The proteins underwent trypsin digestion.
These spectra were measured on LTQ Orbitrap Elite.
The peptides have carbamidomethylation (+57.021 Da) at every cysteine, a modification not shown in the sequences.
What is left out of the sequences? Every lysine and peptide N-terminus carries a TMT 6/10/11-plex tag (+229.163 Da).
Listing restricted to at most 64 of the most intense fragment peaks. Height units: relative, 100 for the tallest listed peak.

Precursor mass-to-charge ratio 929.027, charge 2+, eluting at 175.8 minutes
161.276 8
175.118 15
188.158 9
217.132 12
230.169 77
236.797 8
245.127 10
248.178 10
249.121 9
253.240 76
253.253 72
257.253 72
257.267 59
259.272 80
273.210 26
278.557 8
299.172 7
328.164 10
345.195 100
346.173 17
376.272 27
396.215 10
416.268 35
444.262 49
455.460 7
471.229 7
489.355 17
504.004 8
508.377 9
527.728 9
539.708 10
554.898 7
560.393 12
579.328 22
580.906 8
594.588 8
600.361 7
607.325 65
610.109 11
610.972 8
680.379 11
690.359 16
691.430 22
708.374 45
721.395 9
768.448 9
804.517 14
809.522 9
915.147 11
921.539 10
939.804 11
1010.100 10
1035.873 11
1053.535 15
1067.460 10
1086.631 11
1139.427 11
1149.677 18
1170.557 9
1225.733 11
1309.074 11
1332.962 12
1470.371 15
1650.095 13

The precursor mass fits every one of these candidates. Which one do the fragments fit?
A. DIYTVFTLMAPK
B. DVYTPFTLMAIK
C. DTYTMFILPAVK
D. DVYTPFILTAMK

Answer: B, DVYTPFTLMAIK. Counting the matched b and y ions gives 2 for A, 11 for B, 2 for C and 6 for D.

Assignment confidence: near certain
Labelled peaks:
230.169,intact tag
328.164,int TPF-H2O
345.195,b1+
346.173,int TPF
376.272,y1+
416.268,a2+
444.262,b2+
489.355,y2+
560.393,y3+
579.328,a3+
607.325,b3+
680.379,a4+
690.359,b4-H2O+
691.430,y4+
708.374,b4+
804.517,y5+
1053.535,b7+
1149.677,y8+